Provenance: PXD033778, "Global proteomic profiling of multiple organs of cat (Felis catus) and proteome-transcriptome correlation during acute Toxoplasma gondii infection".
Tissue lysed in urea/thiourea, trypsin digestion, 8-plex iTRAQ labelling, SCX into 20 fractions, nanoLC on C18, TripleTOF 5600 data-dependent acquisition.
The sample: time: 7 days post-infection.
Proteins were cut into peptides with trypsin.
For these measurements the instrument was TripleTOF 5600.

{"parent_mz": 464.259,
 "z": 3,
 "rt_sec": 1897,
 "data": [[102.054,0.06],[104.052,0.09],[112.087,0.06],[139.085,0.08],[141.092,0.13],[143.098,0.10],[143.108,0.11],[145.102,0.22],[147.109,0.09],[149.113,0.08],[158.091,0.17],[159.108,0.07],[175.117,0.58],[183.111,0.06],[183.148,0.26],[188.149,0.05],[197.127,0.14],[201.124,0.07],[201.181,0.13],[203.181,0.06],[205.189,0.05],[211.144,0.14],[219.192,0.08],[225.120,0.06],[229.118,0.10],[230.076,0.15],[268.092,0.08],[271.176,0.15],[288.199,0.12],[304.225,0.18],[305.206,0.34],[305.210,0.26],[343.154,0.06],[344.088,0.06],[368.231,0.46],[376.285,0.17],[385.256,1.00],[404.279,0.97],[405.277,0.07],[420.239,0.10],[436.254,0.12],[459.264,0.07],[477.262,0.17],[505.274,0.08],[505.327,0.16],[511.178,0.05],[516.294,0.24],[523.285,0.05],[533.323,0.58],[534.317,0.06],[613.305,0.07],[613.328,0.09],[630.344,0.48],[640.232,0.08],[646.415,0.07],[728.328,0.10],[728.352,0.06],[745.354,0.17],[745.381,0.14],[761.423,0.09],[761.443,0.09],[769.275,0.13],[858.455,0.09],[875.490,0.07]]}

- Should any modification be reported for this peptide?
  Yes, list an iTRAQ 8-plex tag on the N-terminus.

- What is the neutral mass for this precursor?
  A neutral mass of 1389.755 Da follows from (m/z − 1.00728) × 3.

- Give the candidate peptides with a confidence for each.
  [iTRAQ8plex]-VELDNMPLR [confident, 99%]

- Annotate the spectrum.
  385.256	y3
404.279	b1
175.117	y1
533.323	b2
630.344	y5
368.231	y3-NH3
183.148	internal PL-CO
305.210	tag ion
516.294	y4
376.285	a1
745.354	y6
158.091	y1-NH3
505.327	a2
230.076	internal DN
271.176	y2-NH3
211.144	internal PL
288.199	y2
728.328	y6-NH3
229.118	internal LD
104.052	immonium M
761.443	b4
858.455	y7
875.490	b5
613.305	y5-NH3
646.415	b3
201.124	internal LD-CO
102.054	immonium E
112.087	immonium R-NH3

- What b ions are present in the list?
  b1, b2, b3, b4 and b5.

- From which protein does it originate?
  RRM domain-containing protein (NONO, A0ABI7X1L1), residues 126 to 134.

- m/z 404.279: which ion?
  The annotation at m/z 404.279 is b1, which stands for the first residue (V), charge 1+.

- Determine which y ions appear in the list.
  y1, y2, y3, y4, y5, y6 and y7.